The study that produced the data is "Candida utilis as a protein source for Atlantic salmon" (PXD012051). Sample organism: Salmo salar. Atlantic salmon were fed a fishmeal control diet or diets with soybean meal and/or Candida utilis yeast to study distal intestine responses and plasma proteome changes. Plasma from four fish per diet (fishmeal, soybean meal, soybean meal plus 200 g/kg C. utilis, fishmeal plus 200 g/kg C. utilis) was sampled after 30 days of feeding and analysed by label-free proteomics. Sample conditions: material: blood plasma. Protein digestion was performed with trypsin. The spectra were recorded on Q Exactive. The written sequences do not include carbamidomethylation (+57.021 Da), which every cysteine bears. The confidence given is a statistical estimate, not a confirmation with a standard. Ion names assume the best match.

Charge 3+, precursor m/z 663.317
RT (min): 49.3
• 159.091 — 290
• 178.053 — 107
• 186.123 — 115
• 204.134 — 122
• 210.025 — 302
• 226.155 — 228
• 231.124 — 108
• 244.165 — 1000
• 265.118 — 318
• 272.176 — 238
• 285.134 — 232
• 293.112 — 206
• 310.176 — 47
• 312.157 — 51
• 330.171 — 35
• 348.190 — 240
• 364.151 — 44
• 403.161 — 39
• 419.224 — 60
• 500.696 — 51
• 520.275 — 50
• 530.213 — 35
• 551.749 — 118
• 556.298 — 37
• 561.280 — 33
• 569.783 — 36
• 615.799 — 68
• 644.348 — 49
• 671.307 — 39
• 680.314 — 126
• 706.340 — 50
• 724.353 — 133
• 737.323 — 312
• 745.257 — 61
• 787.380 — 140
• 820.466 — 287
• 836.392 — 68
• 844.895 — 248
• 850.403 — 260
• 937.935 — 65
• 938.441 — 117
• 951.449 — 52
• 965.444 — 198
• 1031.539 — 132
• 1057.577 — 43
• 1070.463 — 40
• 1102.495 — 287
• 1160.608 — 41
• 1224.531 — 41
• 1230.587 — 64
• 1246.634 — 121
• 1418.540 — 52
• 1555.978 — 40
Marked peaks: y(8) at 737.32; imm. W at 159.09; y(11) at 1102.50; y(9) at 850.40; y(16)^2 at 844.90; y(4) at 348.19; a(2) at 272.18; y(10) at 965.44; y(15)^2 at 787.38; y(7) at 680.31; y(2) at 204.13; y(11)^2 at 551.75; y(17)^2 M+1 at 938.44; y(2)-H2O at 186.12; y(16)-NH3^2 at 836.39; y(12)^2 at 615.80; y(17)^2 at 937.94; y(12) at 1230.59; y(5) at 419.22; y(6) at 520.28; int. WDT at 403.16; y(13)-H2O^2 at 671.31; b(9)^2 at 569.78; y(4)-H2O at 330.17
Best hit: IWDTIEKHDIGCTAGSGK
Conf.: 90%
Molecular formula: C85H134N24O29S
Backbone bonds with an ion: 13 of 17
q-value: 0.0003
Protein match: LOW QUALITY PROTEIN: complement C3 (LOC106586139, A0A1S3PMF1)
Protein positions: 608-625
Organism: Salmo salar
Precursor neutral mass: 1986.929 Da
Order not shown by the fragments: T4-E6, G15-S16, G17-K18